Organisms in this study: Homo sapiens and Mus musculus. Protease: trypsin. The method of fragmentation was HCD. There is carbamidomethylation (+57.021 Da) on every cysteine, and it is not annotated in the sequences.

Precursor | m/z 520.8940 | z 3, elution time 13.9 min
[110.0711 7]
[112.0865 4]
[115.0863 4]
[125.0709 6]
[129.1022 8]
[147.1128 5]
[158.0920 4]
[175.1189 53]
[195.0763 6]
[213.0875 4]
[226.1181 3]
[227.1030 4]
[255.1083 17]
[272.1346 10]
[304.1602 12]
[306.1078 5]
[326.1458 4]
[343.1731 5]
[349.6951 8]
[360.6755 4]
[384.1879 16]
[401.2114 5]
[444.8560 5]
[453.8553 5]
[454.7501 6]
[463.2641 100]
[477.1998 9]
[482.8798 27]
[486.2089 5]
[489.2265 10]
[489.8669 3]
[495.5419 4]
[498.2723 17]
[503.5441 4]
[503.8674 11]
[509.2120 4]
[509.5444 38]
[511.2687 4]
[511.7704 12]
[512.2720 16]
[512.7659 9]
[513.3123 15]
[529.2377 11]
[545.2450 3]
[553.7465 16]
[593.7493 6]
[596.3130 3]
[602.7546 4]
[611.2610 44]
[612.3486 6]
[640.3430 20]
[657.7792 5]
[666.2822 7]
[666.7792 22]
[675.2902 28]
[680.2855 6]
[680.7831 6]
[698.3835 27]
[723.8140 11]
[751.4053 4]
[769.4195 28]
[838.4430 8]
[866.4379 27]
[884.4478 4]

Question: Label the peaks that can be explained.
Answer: 112.0865 = immonium R-17, 158.0920 = y1-17, 175.1189 = y1, 195.0763 = b2-17, 304.1602 = y2, 360.6755 = y5^2, 482.8798 = y11^3, 489.2265 = y7^2, 545.2450 = internal-QERM, 553.7465 = y8^2, 611.2610 = y9^2, 666.2822 = y10-18^2, 666.7792 = y10-17^2, 675.2902 = y10^2, 723.8140 = y11^2

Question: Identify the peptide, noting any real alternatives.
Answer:
  NPQDEQERMEER (99%)
Likely also present: DRAPTVPER [z=2] - 272.1346 = b2, 343.1731 = b3, 401.2114 = y3, 640.3430 = b6, 698.3835 = y6, 769.4195 = y7, 866.4379 = b8